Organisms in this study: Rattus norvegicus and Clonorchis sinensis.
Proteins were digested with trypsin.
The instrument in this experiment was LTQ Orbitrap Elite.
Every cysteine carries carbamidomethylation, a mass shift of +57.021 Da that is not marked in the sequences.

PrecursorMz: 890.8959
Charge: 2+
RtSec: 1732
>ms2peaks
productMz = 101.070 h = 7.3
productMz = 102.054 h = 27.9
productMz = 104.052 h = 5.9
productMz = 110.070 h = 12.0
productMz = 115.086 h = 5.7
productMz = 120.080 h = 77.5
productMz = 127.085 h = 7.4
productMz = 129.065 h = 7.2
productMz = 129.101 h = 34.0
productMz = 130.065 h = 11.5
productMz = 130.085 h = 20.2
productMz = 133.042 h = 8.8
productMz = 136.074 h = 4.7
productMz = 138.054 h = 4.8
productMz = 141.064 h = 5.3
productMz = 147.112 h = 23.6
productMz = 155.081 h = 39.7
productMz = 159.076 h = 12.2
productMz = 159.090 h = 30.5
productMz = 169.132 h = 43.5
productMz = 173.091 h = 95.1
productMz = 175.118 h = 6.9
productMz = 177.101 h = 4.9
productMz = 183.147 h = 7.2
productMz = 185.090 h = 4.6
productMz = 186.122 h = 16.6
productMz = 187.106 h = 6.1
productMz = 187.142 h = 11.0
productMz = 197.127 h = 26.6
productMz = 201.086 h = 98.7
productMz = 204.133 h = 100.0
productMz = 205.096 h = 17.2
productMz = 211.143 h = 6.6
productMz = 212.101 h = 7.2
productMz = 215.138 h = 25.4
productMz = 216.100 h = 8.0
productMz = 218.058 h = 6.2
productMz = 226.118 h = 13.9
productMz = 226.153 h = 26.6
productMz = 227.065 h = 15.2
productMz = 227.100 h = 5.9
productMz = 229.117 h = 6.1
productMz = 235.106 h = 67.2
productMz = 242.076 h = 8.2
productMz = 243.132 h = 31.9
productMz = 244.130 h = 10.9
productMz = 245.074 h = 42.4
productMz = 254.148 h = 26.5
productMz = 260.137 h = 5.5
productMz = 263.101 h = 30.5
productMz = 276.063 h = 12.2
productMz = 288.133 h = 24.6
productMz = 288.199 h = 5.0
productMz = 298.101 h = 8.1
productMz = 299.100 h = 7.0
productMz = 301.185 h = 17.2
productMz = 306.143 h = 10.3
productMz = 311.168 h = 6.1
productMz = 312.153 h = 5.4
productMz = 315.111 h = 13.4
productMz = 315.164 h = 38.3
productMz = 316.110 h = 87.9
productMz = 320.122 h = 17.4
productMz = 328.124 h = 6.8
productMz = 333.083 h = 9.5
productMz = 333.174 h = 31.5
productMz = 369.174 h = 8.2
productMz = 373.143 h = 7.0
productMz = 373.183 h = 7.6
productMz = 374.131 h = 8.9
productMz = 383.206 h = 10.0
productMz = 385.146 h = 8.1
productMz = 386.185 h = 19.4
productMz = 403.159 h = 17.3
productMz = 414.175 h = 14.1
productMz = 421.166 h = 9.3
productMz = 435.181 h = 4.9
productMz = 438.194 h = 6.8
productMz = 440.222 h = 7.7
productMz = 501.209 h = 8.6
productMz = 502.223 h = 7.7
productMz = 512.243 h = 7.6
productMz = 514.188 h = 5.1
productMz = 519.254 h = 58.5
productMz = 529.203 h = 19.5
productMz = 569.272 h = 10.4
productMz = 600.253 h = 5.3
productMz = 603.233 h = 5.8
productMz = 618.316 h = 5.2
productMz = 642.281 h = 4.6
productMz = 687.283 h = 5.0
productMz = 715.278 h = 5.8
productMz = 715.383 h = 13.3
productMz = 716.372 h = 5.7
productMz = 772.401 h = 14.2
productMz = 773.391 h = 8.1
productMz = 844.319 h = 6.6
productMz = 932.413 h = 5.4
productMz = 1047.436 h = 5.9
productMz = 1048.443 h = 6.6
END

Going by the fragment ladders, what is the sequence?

Neutral mass 1779.777 Da (precursor m/z 890.8959, 2+).

The y ions, taken from the C-terminus, build up from water plus a proton (19.018):
y1 147.112: +128.094 = K
y2 204.133: +57.021 = G
y3 333.174: +129.041 = E
y4 519.254: +186.080 = W
y5 618.316: +99.062 = V
y6 715.383: +97.067 = P
y7 772.401: +57.018 = G
y8 932.413: +160.012 = C(+57.02)
y9 1047.436: +115.023 = D
Delta mass, final y ion to intact peptide (MH+): 733.35 = a gap (residues unknown)

In the b series, reading runs from the N-terminus and begins at a proton (1.007):
b2 201.086: +200.079 = possibly A + E (order not shown)
b3 316.110: +115.024 = D

Between the cleavages of b 316.110 and y 1047.436, by the precursor mass: 418.25 = a gap (residues unknown)

Partial sequence: <gap 200.079>D<gap 418.25>DCGPVWEGK.

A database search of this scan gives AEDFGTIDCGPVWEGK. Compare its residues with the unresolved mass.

- AE: calculated 200.080, observed 200.079
- FGTI: calculated 418.222, observed 418.25
The peptide's calculated mass is 1779.777 Da.

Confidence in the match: 99%
Identified fragments: 102.054 is immonium E; 120.080 is immonium F; 127.085 is GP-CO internal; 129.101 is y1-H2O; 130.085 is y1-NH3; 133.042 is immonium C(cam); 141.064 is GT-H2O internal; 147.112 is y1; 155.081 is GP internal; 159.076 is GT internal; 159.090 is immonium W; 169.132 is PV-CO internal; 173.091 is a2; 177.101 is FG-CO internal; 186.122 is y2-H2O; 187.106 is y2-NH3; 187.142 is TI-CO internal; 197.127 is PV internal; 201.086 is b2; 204.133 is y2; 205.096 is FG internal; 215.138 is TI internal; 218.058 is CG internal; 227.065 is ED-H2O internal; 229.117 is ID internal; 235.106 is DF-CO internal; 245.074 is ED internal; 254.148 is GPV internal; 263.101 is DF internal; 276.063 is DC internal; 288.133 is FGT-H2O internal; 298.101 is b3-H2O; 306.143 is FGT internal; 315.111 is CGP internal; 315.164 is y3-H2O; 316.110 is b3; 320.122 is DFG internal; 333.083 is DCG internal; 333.174 is y3; 383.206 is PVW internal; 414.175 is CGPV internal; 421.166 is DFGT internal; 502.223 is y4-NH3; 512.243 is PVWE internal; 519.254 is y4; 603.233 is b6-H2O; 618.316 is y5; 715.383 is y6; 772.401 is y7; 932.413 is y8; 1047.436 is y9; 1048.443 is y9 isotope